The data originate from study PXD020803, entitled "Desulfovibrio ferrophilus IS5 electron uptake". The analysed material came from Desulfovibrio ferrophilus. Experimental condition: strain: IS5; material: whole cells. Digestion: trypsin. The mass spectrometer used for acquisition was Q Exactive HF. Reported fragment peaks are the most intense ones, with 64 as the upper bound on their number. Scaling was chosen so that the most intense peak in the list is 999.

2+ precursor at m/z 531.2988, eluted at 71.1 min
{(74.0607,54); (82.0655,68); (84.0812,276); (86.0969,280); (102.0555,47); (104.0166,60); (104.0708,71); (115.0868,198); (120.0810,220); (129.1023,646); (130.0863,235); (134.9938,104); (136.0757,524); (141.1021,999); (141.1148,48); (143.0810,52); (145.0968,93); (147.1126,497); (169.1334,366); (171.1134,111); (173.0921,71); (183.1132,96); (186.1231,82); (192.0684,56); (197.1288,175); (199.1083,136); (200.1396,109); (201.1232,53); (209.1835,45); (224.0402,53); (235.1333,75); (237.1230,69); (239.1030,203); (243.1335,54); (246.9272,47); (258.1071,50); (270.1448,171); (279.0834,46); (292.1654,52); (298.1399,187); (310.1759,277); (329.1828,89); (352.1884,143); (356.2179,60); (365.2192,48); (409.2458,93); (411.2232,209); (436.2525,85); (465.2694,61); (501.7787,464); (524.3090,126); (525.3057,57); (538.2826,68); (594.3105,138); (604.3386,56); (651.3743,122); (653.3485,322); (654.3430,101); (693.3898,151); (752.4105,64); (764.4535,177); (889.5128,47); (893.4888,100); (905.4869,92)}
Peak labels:
* 74.0607 = imm T
* 84.0812 = imm K-NH3
* 86.0969 = imm L/I
* 120.0810 = imm F
* 145.0968 = a2
* 173.0921 = b2
* 237.1230 = y2
* 270.1448 = b3
* 310.1759 = y6-NH3++
* 365.2192 = y3
* 436.2525 = y4
* 693.3898 = y7
* 889.5128 = y9
Rank 1: ATPVGSIAKFA - likely, 65%